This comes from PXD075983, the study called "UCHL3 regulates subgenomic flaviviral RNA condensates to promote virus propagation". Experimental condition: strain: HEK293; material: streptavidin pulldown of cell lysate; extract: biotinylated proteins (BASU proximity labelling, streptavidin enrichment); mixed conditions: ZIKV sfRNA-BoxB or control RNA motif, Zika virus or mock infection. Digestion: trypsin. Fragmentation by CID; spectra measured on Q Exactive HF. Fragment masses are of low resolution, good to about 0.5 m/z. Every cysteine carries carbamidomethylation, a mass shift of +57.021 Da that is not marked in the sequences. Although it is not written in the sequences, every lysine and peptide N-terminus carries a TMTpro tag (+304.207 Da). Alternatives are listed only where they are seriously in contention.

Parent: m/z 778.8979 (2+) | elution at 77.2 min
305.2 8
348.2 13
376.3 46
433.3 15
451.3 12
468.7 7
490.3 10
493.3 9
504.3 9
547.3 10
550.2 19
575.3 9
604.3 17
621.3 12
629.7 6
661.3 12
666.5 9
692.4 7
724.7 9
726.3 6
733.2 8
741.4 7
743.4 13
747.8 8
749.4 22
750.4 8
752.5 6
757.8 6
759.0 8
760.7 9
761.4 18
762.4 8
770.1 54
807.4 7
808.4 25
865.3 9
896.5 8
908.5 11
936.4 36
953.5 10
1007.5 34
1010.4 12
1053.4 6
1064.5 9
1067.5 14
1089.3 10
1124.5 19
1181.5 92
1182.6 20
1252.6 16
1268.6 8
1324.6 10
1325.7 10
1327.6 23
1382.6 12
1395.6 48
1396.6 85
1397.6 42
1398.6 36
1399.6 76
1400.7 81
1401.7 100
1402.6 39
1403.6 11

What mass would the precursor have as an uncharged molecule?
It is 1555.781 Da, since (m/z − 1.00728) × 2 gives that value.

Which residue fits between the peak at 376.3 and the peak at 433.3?
The step is 57.0; glycine (G) has residue mass 57.0 and matches it.

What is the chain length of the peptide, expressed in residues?
The peptide is 16 residues long.

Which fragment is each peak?
1181.5  y15
770.1  precursor-18^2
376.3  b1
936.4  b9
1007.5  b10
808.4  b7
749.4  y9
1182.6  y15 iso1
550.2  y6
1124.5  y14
604.3  b5
433.3  b2
1067.5  y13
348.2  a1
1382.6  b15
661.3  b6
621.3  y7
1010.4  y12
908.5  a9
1325.7  b14
953.5  y11
547.3  b4
490.3  b3
493.3  y5
865.3  b8
1064.5  b11
1268.6  b13
750.4  y9 iso1
896.5  y10
692.4  y8

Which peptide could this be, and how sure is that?
AGGGGGFGAAGGFGGR 99%

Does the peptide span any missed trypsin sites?
None were missed.

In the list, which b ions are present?
b1, b2, b3, b4, b5, b6, b7, b8, b9, b10, b11, b13, b14 and b15.

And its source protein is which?
Keratin, type II cytoskeletal 2 epidermal (KRT2, P35908), residues 77 to 92.

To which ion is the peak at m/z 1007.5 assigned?
The ion observed at m/z 1007.5 is b10. It represents the first 10 residues (AGGGGGFGAA), charge 1+.